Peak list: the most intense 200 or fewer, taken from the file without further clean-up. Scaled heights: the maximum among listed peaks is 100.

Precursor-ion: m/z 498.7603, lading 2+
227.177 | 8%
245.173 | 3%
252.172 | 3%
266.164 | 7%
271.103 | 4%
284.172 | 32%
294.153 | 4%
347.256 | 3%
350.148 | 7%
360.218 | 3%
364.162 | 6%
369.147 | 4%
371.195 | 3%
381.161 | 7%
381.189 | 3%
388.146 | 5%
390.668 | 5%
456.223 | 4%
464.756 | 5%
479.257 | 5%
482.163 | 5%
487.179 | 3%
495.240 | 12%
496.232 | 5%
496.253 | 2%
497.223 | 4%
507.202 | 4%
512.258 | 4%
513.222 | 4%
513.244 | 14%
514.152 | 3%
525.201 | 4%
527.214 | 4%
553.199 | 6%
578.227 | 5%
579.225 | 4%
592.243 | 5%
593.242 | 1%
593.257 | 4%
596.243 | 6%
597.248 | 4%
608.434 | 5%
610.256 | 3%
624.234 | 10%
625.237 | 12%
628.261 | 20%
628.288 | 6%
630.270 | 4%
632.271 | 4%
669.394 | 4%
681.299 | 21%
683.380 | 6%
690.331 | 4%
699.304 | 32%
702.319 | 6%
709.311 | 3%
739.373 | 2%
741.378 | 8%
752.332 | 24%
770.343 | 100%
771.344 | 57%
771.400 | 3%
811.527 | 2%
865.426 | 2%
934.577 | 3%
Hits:
  LIAADGGN[Deamidated]HK 98%
PTMs: deamidation on N8 | Monoisotopic mass: 995.5036 Da | Intensity explained: 58% | Bond coverage: 6 of 9 | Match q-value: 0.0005 | From protein: Dcp, peptidyl-dipeptidase Dcp (dcp, Q578Z9) | Observed mass: 995.506 Da | Order not fixed by the main ion series: G7-N8, H9-K10
Peak annotations:
284.17 y2 +HK
456.22 y4 +GN[Deamidated]
513.24 y5 +G
628.26 y6 +D
699.30 y7 +A
770.34 y8 +A
227.18 b2 +LI
266.16 y2-H2O
381.19 y3-H2O
610.26 y6-H2O
681.30 y7-H2O
752.33 y8-H2O
865.43 y9-H2O
371.20 int IAAD
771.34 y8 isotope

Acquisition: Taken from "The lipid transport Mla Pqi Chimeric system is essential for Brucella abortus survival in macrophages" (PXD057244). The biological material was derived from Brucella abortus. The proteins had been digested by trypsin. The data come from timsTOF Pro.